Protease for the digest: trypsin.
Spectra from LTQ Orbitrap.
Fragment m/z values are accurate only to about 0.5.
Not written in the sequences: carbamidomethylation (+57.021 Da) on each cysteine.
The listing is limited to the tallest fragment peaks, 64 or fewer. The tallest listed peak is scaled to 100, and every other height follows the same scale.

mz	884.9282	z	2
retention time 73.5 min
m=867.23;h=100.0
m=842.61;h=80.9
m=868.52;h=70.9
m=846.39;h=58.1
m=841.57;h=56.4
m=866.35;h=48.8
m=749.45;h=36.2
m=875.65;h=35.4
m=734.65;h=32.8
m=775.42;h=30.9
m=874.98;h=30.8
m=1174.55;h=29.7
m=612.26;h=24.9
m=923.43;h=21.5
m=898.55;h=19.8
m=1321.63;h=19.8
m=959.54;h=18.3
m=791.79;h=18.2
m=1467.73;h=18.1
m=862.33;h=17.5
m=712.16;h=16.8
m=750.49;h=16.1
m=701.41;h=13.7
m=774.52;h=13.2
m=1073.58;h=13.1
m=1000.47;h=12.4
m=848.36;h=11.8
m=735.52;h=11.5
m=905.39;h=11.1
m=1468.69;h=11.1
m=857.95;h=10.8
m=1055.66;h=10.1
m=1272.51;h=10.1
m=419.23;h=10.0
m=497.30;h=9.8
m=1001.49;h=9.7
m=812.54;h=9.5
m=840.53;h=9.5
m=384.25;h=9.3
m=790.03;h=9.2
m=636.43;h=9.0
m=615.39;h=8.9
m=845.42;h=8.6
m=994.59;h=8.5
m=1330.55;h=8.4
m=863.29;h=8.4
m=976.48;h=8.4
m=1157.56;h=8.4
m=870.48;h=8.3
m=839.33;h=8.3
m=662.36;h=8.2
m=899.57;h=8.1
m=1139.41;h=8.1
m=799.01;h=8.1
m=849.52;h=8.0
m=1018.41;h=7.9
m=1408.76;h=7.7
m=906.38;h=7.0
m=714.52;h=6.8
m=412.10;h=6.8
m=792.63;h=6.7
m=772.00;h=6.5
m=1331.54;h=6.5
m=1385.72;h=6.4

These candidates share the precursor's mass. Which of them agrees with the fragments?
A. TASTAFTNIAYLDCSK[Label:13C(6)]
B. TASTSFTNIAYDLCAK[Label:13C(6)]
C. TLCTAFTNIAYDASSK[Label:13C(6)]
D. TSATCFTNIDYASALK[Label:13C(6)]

B, TASTSFTNIAYDLCAK[Label:13C(6)]. Matches among the b and y ions: 4 for A, 16 for B, 1 for C and 2 for D.

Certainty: 99%
Interpreted peaks: 384.25 = y3, 497.30 = y4, 612.26 = y5, 775.42 = y6, 790.03 = y14-H2O++, 799.01 = y14++, 846.39 = y7, 875.65 = precursor-H2O++, 905.39 = b9-H2O, 923.43 = b9, 959.54 = y8, 976.48 = b10-H2O, 994.59 = b10, 1073.58 = y9, 1157.56 = b11, 1174.55 = y10, 1272.51 = b12, 1321.63 = y11, 1385.72 = b13, 1408.76 = y12